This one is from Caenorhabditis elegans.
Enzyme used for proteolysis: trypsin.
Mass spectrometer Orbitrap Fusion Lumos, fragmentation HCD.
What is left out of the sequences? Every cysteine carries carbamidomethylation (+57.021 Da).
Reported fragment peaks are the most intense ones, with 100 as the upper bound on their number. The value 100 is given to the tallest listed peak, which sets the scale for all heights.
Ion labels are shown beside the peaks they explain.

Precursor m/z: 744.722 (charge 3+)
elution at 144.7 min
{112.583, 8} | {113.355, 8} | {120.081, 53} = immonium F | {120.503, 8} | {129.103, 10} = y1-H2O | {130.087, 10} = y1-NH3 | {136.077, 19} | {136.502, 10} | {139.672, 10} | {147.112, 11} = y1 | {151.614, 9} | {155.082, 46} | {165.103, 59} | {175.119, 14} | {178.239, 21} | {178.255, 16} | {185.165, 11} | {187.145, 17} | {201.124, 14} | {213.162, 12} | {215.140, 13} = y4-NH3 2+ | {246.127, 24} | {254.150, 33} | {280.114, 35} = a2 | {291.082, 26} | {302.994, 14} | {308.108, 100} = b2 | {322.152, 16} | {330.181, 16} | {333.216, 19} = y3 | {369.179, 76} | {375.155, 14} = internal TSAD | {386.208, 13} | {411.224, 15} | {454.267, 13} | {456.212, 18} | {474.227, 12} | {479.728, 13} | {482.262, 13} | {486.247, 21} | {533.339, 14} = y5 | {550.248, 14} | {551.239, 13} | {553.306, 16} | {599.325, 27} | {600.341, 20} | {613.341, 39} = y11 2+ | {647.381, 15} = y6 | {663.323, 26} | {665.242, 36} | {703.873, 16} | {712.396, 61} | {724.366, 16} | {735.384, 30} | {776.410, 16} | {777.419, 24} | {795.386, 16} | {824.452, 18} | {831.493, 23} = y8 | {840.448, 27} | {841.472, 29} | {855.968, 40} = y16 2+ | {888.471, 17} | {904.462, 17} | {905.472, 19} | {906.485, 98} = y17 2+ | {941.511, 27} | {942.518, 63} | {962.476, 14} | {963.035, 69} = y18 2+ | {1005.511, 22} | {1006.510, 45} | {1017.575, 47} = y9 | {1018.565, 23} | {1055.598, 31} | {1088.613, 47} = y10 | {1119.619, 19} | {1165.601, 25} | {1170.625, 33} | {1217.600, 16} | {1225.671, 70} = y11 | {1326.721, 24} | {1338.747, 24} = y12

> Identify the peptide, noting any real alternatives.
FCITSADVIHAWALNSLSVK (99%)

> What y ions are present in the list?
y1, y3, y5, y6, y8, y9, y10, y11, y12, y16, y17 and y18.